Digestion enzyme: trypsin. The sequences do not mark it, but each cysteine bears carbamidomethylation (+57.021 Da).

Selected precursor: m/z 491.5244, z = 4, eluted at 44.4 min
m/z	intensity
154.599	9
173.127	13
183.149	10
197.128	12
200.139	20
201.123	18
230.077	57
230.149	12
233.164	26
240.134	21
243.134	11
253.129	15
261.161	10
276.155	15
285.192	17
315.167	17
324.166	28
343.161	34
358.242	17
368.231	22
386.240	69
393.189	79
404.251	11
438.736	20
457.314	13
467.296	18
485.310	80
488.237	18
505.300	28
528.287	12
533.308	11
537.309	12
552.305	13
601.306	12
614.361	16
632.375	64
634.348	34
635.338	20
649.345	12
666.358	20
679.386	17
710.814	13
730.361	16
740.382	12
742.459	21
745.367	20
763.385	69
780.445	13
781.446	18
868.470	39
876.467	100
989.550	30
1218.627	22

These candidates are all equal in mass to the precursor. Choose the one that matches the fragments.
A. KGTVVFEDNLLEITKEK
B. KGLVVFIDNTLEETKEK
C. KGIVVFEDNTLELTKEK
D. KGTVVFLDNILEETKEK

Select D (KGTVVFLDNILEETKEK).

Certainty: 99%
Fragment annotation:
| m/z | ion |
|---|---|
| 173.127 | internal TV-CO |
| 201.123 | internal TV |
| 230.077 | internal DN |
| 230.149 | internal TK |
| 233.164 | internal FL-CO |
| 243.134 | internal LE |
| 261.161 | internal FL |
| 276.155 | y2 |
| 343.161 | internal LDN |
| 368.231 | b4-H2O |
| 386.240 | b4 |
| 404.251 | y3 |
| 438.736 | y7^2 |
| 457.314 | a5 |
| 467.296 | b5-H2O |
| 485.310 | b5 |
| 488.237 | internal EETK |
| 505.300 | y4 |
| 552.305 | y9^2 |
| 601.306 | y10-NH3^2 |
| 614.361 | b6-H2O |
| 632.375 | b6 |
| 634.348 | y5 |
| 666.358 | y11^2 |
| 745.367 | y6-H2O |
| 763.385 | y6 |
| 876.467 | y7 |
| 989.550 | y8 |
| 1218.627 | y10 |